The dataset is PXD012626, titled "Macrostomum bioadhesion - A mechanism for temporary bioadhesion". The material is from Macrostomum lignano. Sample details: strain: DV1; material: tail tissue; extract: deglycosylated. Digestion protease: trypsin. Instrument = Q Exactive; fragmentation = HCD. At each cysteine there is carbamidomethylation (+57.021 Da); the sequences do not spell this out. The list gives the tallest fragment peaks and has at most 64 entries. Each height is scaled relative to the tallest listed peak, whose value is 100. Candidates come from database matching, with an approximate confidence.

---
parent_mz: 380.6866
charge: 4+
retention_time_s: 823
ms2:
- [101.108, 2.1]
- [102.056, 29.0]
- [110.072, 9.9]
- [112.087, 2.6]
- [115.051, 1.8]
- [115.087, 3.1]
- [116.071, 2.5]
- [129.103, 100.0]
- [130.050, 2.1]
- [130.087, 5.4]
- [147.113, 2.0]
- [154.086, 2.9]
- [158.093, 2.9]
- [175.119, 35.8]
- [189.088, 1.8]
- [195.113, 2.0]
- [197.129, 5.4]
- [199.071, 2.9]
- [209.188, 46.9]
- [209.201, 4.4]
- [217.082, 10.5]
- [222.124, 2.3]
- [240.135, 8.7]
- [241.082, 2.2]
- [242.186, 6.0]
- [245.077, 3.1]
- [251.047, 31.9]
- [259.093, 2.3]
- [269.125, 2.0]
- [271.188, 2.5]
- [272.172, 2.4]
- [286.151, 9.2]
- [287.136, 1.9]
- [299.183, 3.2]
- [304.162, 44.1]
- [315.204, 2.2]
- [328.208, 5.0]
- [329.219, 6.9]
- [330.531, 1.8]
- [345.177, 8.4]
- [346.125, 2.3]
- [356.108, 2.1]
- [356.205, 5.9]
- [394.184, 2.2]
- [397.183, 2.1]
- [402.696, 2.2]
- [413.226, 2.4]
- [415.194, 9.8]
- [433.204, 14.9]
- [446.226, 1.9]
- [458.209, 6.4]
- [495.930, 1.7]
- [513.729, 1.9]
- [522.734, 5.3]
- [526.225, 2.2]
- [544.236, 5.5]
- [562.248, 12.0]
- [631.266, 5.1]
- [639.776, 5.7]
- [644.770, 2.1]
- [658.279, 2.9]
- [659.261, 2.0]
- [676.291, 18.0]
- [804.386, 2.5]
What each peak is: y1 +R (175.119); y2 +E (304.162); y3 +E (433.204); y4 +E (562.248); y5 +N (676.291); y6 +K (804.386); y6(2+) (402.696); y10(2+) (639.776); b2 +LK (242.186); y1-NH3 (158.093); y2-H2O (286.151); y2-NH3 (287.136); y3-H2O (415.194); y4-H2O (544.236); y5-H2O (658.279); y5-NH3 (659.261); y6-NH3(2+) (394.184); y7-H2O(2+) (458.209); y8-H2O(2+) (522.734); y10-NH3(2+) (631.266); KTD internal (345.177); TDE internal (346.125); imm. K (101.108); imm. E (102.056); imm. R-NH3 (112.087)
Putative peptide: LKTDEEKNEEER (confidence 0.99)
PTMs: none; Chemical formula: C61H102N18O27; Monoisotopic mass: 1518.7162 Da; Matched intensity: 44%; Measured neutral mass: 1518.717 Da; Stretches of unproven order: L1-K2, T3-E6